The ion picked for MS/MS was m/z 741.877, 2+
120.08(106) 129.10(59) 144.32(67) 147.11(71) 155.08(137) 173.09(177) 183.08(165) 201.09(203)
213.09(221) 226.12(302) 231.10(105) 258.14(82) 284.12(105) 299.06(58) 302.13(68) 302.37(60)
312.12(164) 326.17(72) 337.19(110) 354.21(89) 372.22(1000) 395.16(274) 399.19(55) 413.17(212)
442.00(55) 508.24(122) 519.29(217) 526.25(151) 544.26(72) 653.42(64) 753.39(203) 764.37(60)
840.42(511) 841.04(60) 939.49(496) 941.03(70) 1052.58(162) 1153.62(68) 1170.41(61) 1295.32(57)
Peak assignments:
m/z 147.11: y_1 +K
m/z 372.22: y_3 +PQ
m/z 519.29: y_4 +F
m/z 753.39: y_6 +SF
m/z 840.42: y_7 +S
m/z 939.49: y_8 +V
m/z 1052.58: y_9 +L
m/z 1153.62: y_10 +T
m/z 201.09: b_2 +EA
m/z 544.26: b_5 +ETL
m/z 129.10: y_1-H2O
m/z 258.14: y_2-NH3
m/z 354.21: y_3-H2O
m/z 183.08: b_2-H2O
m/z 312.12: b_3-H2O
m/z 413.17: b_4-H2O
m/z 526.25: b_5-H2O
m/z 173.09: a_2
m/z 302.13: a_3
m/z 213.09: int. ET-H2O
m/z 226.12: int. PQ
m/z 231.10: int. ET
m/z 120.08: immonium F
Putative peptide: EAETLVSSFFPQK
Confidence in the match: 99%
Mods: none
Chemical formula: C68H103N15O22
Intensity explained: 77%
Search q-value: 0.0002
Protein's organism: Sparus aurata

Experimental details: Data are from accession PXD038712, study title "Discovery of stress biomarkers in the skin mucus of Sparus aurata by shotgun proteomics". Source species: Sparus aurata. Sample conditions: material: skin mucus; treatment: hypoxia. The protein sample was treated with trypsin for digestion. Instrument of acquisition: Q Exactive.